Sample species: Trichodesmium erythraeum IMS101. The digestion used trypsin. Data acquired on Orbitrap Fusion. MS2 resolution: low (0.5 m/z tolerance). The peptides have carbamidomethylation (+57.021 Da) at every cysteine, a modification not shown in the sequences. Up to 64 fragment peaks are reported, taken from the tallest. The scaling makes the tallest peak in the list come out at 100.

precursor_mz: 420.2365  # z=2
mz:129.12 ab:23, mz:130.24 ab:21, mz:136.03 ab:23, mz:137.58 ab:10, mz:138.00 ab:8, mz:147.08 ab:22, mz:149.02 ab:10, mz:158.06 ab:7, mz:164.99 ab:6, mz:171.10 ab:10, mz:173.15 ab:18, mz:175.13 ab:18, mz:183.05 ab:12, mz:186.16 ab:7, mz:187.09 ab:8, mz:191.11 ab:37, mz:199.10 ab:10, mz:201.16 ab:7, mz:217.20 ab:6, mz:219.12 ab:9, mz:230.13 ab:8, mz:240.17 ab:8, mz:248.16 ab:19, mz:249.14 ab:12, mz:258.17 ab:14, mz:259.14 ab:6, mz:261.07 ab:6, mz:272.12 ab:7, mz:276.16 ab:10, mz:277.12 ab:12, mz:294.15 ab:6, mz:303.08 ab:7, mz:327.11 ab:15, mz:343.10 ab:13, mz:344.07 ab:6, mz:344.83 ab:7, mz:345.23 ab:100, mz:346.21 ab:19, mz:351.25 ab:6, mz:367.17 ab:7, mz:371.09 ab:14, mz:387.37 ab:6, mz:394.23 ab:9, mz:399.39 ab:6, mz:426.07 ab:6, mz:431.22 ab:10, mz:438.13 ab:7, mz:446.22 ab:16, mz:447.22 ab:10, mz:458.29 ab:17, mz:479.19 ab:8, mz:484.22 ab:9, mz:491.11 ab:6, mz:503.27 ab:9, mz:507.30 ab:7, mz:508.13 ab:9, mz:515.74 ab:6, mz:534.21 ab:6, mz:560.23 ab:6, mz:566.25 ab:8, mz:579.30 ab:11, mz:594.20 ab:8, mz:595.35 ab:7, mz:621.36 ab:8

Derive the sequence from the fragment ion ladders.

Since the precursor at m/z 420.2365 has charge 2+, its neutral mass is 838.458 Da.

With water plus a proton (19.018) as the starting point, the y ladder from the C-terminus reads:
y1 147.08: +128.06 = K/Q
y2 248.16: +101.08 = T
y3 345.23: +97.07 = P
y4 458.29: +113.06 = L/I
y5 621.36: +163.07 = Y
From: last y ion; to: whole peptide (MH+); difference: 218.11 = a gap consistent with A + F, or A + M(+15.99), or M + S

The steps fix [gap 218.11]YLPT(K/Q), where a mass stands for residues that they leave open. L stands for leucine or isoleucine, which have the same mass.

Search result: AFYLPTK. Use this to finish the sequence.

- AF: calculated 218.106, observed 218.11
Its calculated mass is 838.459 Da, and the precursor gives 838.458.

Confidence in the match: very strong, 99%
Ions assigned: [(129.12, "y1-H2O"), (136.03, "immonium Y"), (147.08, "y1"), (191.11, "a2"), (201.16, "b2-H2O"), (219.12, "b2"), (248.16, "y2"), (345.23, "y3"), (458.29, "y4"), (621.36, "y5")]